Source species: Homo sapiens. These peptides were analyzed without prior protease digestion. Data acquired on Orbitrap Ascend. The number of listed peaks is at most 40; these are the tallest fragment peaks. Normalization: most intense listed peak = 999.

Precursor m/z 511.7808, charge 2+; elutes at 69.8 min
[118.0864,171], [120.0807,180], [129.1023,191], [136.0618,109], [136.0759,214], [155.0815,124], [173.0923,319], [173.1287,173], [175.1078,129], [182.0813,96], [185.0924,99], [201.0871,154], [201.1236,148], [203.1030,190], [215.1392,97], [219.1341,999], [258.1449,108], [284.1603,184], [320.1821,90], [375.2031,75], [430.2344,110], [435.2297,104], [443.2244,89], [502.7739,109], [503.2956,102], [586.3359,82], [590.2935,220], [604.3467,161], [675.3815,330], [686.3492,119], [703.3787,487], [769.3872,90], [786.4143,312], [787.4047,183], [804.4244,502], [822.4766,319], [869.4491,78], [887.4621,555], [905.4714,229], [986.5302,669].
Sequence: AEKNFLTTV (prob. 99%)
Modifications: none | Theoretical neutral mass: 1021.5444 Da | Precursor mass error: +2.6 ppm | Intensity explained: 73% | Backbone bonds with an ion: 6 of 8 | From protein: M-phase phosphoprotein 8 (MPHOSPH8, Q99549) | Position in protein: 642-650 | Residues the ladder does not order: A1-E2, K3-N4
Fragment ions: {"118.0864": "y1", "219.1341": "y2", "320.1821": "y3", "822.4766": "y7", "201.0871": "b2", "443.2244": "b4", "590.2935": "b5", "703.3787": "b6", "804.4244": "b7", "905.4714": "b8", "201.1236": "y2-H2O", "686.3492": "b6-NH3", "786.4143": "b7-H2O", "787.4047": "b7-NH3", "887.4621": "b8-H2O", "173.0923": "a2", "675.3815": "a6", "502.7739": "p-H2O++", "175.1078": "int TT-CO", "185.0924": "int TT-H2O", "203.1030": "int TT", "215.1392": "int LT", "258.1449": "int EK", "375.2031": "int NFL", "503.2956": "int KNFL", "120.0807": "imm(F)"}